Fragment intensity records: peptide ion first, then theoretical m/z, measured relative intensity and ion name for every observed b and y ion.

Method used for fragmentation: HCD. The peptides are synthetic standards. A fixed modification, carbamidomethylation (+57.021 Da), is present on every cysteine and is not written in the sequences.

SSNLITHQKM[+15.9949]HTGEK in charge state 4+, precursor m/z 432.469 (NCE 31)
147.113:25%(y1) 175.071:19%(b2) 276.155:3%(y2) 333.177:9%(y3) 402.198:6%(b4) 404.865:7%(y10^3)
423.711:6%(y7^2) 431.884:7%(b11^3) 434.225:9%(y4) 442.559:6%(y11^3) 480.254:6%(y12^3) 556.269:100%(y9^2)
571.283:7%(y5) 606.793:34%(y10^2) 663.335:33%(y11^2) 718.319:4%(y6) 719.877:10%(y12^2) 846.414:4%(y7)
974.472:6%(y8)

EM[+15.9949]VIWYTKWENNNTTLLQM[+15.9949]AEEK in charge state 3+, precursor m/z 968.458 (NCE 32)
147.113:12%(y1) 277.085:100%(b2) 376.154:98%(b3) 405.198:14%(y3) 476.235:39%(y4) 489.238:19%(b4)
623.271:24%(y5) 751.329:37%(y6) 864.413:48%(y7) 977.497:38%(y8) 1078.545:35%(y9) 1115.028:27%(y18^2)
1208.068:18%(y19^2)

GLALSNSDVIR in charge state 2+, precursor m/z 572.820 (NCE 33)
171.113:55%(b2) 175.119:12%(y1) 242.150:81%(b3) 288.203:5%(y2) 352.190:1%(y6^2) 355.234:3%(b4)
387.271:12%(y3) 395.706:1%(y7^2) 442.266:2%(b5) 452.248:3%(y8^2) 487.767:1%(y9^2) 502.298:6%(y4)
556.309:1%(b6) 589.330:14%(y5) 643.341:1%(b7) 703.373:27%(y6) 790.405:100%(y7) 903.489:31%(y8)
970.520:1%(b10) 974.527:22%(y9)

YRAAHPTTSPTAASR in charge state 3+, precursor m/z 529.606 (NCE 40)
175.119:13%(y1) 300.156:14%(b5^2) 301.666:13%(y6^2) 320.172:4%(b2) 333.188:4%(y3) 348.682:2%(b6^2)
399.206:9%(b7^2) 404.225:9%(y4) 446.230:2%(y9^2) 462.246:15%(b4) 494.757:4%(y10^2) 505.273:11%(y5)
599.305:100%(b5) 602.326:48%(y6) 689.358:27%(y7) 790.405:49%(y8) 891.453:19%(y9) 988.506:6%(y10)